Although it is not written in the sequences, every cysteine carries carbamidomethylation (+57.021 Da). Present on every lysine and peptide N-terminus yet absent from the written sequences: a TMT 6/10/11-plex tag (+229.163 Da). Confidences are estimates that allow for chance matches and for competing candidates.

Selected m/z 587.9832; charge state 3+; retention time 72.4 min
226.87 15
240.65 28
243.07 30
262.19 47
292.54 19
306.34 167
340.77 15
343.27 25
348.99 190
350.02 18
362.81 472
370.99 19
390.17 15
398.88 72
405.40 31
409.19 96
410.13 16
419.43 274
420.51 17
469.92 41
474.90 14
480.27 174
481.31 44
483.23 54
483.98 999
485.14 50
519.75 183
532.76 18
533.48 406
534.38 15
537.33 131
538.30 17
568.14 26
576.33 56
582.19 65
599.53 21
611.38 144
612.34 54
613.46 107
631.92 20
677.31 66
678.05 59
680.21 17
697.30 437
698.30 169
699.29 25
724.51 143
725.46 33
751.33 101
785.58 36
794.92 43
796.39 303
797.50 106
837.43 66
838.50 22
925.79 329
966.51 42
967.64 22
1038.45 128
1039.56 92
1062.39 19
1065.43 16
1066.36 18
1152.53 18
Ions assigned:
240.65	b2^2
262.19	y2
306.34	b3^2
343.27	b1
362.81	b4^2
398.88	y6^2
409.19	y3
410.13	y3 isotope
419.43	b5^2
480.27	b2
481.31	b2 isotope
483.98	b6^2
519.75	y8^2
533.48	b7^2
537.33	y4
538.30	y4 isotope
576.33	y9^2
611.38	b3
612.34	b3 isotope
613.46	b8^2
677.31	b9^2
697.30	y5
698.30	y5 isotope
724.51	b4
725.46	b4 isotope
751.33	b10^2
785.58	b11-18^2
796.39	y6
797.50	y6 isotope
837.43	b5
838.50	b5 isotope
966.51	b6
967.64	b6 isotope
1038.45	y8
1039.56	y8 isotope
Rank 1: LHMLLEVCQFSR, 99%
Modified residues: only the fixed ones
Elemental formula: C75[13C]4H129N20[15N]O20S2
Calculated mass: 1760.9269 Da
Error: +0.5 ppm
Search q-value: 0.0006
Source protein: Spectrin beta chain, erythrocytic (Sptb, P15508)
Location: 1996-2007
Taxon: Mus musculus
Observed mass: 1760.928 Da

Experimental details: The study covers Homo sapiens and Mus musculus. Sorted reticulocytes lysed in urea, reduced/alkylated, chloroform-methanol precipitated, Trypsin/LysC digested, TMT labeled, pooled, basic pH reversed-phase fractionated (12 fractions), nanoLC on Accucore C18, Orbitrap Lumos/Ascend with FAIMS in SPS-MS3 mode. Recorded for this sample: material: sorted blood reticulocytes; method: TMT multiplexed, SPS-MS3 with FAIMS; fraction: BPRP fraction 10. Enzymatic digestion was performed using trypsin. The experiment used CID for fragmentation. Fragment tolerance: 0.5 m/z.